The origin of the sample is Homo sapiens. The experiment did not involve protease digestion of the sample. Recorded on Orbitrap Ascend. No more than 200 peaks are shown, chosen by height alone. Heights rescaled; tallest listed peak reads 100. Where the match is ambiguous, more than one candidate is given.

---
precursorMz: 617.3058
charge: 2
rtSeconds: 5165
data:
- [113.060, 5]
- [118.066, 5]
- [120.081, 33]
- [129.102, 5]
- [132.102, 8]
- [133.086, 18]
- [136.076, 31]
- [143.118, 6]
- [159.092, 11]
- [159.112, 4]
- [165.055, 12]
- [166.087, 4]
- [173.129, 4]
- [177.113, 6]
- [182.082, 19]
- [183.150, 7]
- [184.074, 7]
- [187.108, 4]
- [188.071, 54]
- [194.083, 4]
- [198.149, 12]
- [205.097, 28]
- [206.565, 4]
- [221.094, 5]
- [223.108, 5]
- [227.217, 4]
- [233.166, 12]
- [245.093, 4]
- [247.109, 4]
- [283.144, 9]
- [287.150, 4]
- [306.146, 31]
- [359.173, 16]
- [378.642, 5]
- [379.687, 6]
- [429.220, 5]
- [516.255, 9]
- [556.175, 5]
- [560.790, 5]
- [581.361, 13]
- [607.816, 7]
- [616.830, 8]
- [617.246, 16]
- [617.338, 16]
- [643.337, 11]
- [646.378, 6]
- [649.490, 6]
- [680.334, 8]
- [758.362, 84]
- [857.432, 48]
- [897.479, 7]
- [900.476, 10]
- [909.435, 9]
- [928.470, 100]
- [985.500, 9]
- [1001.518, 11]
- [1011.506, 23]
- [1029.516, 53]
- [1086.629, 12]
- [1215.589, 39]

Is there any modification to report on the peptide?
No, nothing to report.

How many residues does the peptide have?
Length: 10 residues.

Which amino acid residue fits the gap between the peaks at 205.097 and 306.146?
The two peaks differ by 101.049; this matches threonine (T), residue mass 101.048.

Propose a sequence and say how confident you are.
RQMNIDVATW - near certain

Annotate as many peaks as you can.
928.470 b8 | 758.362 b6 | 1029.516 b9 | 857.432 b7 | 306.146 y2 | 205.097 y1 | 1011.506 b9-H2O | 359.173 y3-H2O | 1001.518 a9 | 159.092 W immonium | 643.337 b5 | 900.476 a8 | 379.687 b6²⁺ | 429.220 b7²⁺

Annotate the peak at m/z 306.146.
What appears at m/z 306.146 is y2, namely the last 2 residues (TW), charge 1+.

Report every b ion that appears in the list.
b5, b6, b7, b8 and b9.

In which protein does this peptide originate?
Serine/threonine-protein kinase N1 (PKN1, Q16512), residues 506 to 515.

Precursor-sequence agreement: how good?
Calc. m/z 617.3059, error -0.1 ppm.